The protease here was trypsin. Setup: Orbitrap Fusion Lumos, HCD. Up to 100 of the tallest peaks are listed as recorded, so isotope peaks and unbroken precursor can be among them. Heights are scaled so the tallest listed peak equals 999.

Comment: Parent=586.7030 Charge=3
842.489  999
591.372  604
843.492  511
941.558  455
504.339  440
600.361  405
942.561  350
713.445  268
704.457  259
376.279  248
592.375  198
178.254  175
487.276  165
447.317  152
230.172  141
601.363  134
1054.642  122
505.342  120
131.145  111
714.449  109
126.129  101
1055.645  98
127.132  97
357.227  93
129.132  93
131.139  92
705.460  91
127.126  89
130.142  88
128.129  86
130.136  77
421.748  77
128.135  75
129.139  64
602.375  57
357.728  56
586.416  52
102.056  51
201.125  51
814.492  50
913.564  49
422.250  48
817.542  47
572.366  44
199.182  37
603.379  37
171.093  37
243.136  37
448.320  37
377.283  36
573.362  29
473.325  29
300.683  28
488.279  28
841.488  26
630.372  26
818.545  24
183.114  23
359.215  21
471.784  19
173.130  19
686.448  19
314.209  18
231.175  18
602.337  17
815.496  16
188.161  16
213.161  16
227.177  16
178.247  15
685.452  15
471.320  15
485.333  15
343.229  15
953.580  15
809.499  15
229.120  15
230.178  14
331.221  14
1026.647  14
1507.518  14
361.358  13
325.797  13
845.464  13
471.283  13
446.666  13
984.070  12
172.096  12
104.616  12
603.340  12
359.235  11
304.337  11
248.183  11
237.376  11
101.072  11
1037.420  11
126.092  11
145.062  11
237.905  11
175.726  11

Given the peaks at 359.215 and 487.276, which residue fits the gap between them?
A gap of 128.061 fits glutamine (Q), residue mass 128.059.

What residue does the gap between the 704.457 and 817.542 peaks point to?
The gap comes to 113.085. The residue that fits is leucine or isoleucine (L/I), residue mass 113.084.

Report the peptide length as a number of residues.
12 residues.

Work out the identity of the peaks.
y1 376.279
y2 447.317
y3 504.339
y4 591.372
y5 704.457
y6 817.542
b1 359.215
b2 487.276
b3 600.361
b4 713.445
b5 842.489
b6 941.558
b7 1054.642
y4-H2O 573.362
y5-H2O 686.448
a1 331.221
a3 572.366
a4 685.452
a5 814.492
a6 913.564
a7 1026.647
SG internal 145.062
LS-CO internal 173.130
LS-H2O internal 183.114
LI-CO internal 199.182
LS internal 201.125
VL internal 213.161
LI internal 227.177
EV internal 229.120
IE internal 243.136
LLS internal 314.209
imm. Q 101.072
imm. E 102.056
intact tag 230.172
tag reporter 126.129
tag reporter 127.126
tag reporter 127.132
tag reporter 128.129
tag reporter 128.135
tag reporter 129.132
tag reporter 129.139
tag reporter 130.136
tag reporter 130.142
tag reporter 131.139
tag reporter 131.145
intact tag isotope 231.175
y1 isotope 377.283
y2 isotope 448.320
b2 isotope 488.279
y3 isotope 505.342
y4 isotope 592.375
b3 isotope 601.363
y5 isotope 705.460
b4 isotope 714.449
a5 isotope 815.496
y6 isotope 818.545
b5 isotope 843.492
b6 isotope 942.561
b7 isotope 1055.645

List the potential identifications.
1) (tmt)-EQLIEVLLSGAK(tmt) (prob. 99%)

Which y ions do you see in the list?
y1, y2, y3, y4, y5 and y6.